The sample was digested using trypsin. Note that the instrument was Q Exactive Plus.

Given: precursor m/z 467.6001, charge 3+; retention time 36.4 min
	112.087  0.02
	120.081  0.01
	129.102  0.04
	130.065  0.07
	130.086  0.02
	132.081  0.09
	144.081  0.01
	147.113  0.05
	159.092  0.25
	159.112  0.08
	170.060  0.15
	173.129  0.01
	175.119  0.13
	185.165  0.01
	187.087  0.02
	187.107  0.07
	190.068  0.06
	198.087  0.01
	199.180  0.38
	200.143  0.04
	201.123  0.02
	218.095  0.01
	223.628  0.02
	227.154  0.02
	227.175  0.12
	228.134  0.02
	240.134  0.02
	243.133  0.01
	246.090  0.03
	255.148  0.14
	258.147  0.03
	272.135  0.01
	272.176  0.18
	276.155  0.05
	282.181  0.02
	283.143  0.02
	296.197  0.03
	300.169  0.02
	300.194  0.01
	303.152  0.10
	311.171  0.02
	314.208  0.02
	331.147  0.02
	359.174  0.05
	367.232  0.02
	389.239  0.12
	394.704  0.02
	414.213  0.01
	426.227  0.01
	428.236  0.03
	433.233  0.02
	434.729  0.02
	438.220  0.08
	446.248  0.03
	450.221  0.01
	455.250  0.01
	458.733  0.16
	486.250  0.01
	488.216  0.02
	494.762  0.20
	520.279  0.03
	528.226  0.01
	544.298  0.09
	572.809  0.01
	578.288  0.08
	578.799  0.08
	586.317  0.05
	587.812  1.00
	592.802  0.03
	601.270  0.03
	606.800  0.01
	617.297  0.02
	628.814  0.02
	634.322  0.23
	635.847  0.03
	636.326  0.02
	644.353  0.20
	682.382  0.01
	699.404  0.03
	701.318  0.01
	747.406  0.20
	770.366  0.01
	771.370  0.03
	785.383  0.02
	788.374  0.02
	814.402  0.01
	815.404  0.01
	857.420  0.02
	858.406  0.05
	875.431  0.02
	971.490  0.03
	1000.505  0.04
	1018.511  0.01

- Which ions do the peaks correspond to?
  y1 +R 175.119
y3 +RD 446.248
y3(2+) 223.628
y7(2+) 394.704
y8 +S 875.431
y8(2+) 438.220
y9(2+) +L 494.762
y10(2+) +V 544.298
y11(2+) +S 587.812
y12(2+) +L 644.353
b2 +LL 227.175
b3 +S 314.208
y2-H2O 272.135
y3-H2O 428.236
y5-NH3 601.270
y7-NH3 771.370
y8-H2O 857.420
y8-NH3 858.406
y9-NH3 971.490
y9-NH3(2+) 486.250
b3-H2O 296.197
a2 199.180
SV-CO internal 159.112
LS-CO internal 173.129
SV internal 187.107
LS internal 201.123
GLG internal 228.134
LSV-H2O internal 282.181
LSV internal 300.194
Imm-R-NH3 112.087

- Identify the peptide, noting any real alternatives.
  1) LLSVLSGLGDRDR	99%